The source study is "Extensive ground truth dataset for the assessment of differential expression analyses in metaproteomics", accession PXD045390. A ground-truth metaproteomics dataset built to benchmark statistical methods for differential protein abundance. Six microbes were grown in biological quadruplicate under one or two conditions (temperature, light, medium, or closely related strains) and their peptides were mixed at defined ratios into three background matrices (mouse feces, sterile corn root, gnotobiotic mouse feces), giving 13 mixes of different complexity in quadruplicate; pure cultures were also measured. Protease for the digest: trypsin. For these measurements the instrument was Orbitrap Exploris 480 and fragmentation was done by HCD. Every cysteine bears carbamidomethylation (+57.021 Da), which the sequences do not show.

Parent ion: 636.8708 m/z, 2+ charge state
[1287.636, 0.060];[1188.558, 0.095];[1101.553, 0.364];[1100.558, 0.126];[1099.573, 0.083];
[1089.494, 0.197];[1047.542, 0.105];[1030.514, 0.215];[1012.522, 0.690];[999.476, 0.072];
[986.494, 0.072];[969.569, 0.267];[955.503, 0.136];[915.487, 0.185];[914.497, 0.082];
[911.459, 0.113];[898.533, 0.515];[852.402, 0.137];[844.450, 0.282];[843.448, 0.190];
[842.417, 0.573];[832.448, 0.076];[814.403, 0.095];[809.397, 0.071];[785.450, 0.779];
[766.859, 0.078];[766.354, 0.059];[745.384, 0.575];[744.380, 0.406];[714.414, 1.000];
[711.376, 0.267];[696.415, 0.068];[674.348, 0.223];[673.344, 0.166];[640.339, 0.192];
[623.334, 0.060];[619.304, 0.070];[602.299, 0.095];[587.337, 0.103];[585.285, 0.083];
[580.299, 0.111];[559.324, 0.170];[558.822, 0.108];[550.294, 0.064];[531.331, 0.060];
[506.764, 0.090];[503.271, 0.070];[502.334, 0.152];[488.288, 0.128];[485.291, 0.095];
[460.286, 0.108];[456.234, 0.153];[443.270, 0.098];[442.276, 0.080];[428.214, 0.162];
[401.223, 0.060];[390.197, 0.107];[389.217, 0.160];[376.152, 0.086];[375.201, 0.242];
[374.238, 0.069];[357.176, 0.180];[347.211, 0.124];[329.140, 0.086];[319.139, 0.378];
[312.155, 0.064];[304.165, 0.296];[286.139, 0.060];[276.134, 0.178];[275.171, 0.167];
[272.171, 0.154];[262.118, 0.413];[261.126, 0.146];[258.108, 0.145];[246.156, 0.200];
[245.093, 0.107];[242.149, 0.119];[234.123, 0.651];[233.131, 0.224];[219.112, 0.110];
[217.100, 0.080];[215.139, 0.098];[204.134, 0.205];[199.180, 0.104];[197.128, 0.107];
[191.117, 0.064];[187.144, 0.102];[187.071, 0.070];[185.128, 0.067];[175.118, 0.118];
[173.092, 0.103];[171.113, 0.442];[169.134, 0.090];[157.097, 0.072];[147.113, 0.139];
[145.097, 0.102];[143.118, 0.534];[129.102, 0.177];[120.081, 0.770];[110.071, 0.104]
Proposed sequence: VGFALAPDKGLGK (secure, 99%)
Precursor mass error: +2.6 ppm | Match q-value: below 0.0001 | Precursor neutral mass: 1271.727 Da
Interpreted peaks: F immonium (120.081), a2 (129.102), y1 (147.113), b2 (157.097), y2 (204.134), internal GFA (276.134), b3 (304.165), y4 (374.238), b4 (375.201), internal GFAL (389.217), y10^2 (485.291), b5 (488.288), y5 (502.334), a6 (531.331), y11^2 (558.822), b6 (559.324), y12^2 (587.337), y7 (714.414), y8 (785.450), y9 (898.533), y10 (969.569)
Apparently also in the isolation window: AVADAVAACGLPR, 2+, precursor 635.83. Ions: b2 (171.113), y1 (175.118), b3 (242.149), y2 (272.171), b4 (357.176), b5 (428.214), y4 (442.276), y6 (673.344), y7 (744.380), y8 (843.448)